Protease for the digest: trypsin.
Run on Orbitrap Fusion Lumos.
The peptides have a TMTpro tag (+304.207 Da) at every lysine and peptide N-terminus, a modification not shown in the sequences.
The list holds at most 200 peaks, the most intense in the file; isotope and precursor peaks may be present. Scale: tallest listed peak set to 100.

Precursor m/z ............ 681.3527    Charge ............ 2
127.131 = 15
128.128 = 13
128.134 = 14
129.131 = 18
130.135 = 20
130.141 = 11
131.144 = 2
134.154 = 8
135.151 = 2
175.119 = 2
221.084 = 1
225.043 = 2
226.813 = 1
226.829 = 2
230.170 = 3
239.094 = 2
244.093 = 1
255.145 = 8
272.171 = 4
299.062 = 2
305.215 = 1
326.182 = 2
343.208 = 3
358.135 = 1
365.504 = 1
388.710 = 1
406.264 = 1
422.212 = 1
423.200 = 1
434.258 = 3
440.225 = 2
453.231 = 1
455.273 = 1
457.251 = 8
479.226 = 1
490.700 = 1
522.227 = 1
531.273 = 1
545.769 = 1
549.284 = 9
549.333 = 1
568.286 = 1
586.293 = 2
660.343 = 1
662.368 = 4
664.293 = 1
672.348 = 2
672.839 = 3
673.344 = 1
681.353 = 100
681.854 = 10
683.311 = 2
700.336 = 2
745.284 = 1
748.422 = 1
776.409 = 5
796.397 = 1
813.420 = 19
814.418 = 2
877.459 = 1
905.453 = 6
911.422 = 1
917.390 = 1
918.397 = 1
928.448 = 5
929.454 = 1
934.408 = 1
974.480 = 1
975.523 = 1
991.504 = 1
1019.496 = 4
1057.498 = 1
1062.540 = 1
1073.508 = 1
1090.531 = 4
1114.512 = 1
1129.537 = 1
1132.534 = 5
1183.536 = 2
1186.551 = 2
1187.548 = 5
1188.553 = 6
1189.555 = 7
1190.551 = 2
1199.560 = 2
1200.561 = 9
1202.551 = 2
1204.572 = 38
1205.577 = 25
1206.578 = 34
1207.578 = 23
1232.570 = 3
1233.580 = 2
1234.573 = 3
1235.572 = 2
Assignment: EDLNENAPR
Confidence in the match: almost certain
Not ruled out: nothing close
Modified residues: only the fixed ones
Formula: C50[13C]7H93N15[15N]2O21
Theoretical neutral mass: 1360.6907 Da
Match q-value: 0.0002
Residues whose order the peaks leave open: none
Annotated peaks:
tag reporter 127.131
tag reporter 128.128
tag reporter 128.134
tag reporter 129.131
tag reporter 130.135
tag reporter 130.141
tag reporter 131.144
tag reporter 134.154
tag reporter 135.151
y1 175.119
internal NE 244.093
y2-NH3 255.145
y2 272.171
whole tag 305.215
y3-NH3 326.182
y3 343.208
internal NEN 358.135
a1 406.264
b1 434.258
y4-NH3 440.225
y4 457.251
b2-H2O 531.273
b2 549.284
y5-H2O 568.286
y5 586.293
b3 662.368
precursor-H2O++ 672.348
precursor-NH3++ 672.839
precursor-NH3++ 13C 673.344
precursor++ 681.353
precursor++ 13C 681.854
y6-NH3 683.311
y6 700.336
b4 776.409
y7-NH3 796.397
y7 813.420
y7 13C 814.418
a5 877.459
b5 905.453
y8-NH3 911.422
y8 928.448
y8 13C 929.454
a6 991.504
b6 1019.496
a7 1062.540
b7-NH3 1073.508
b7 1090.531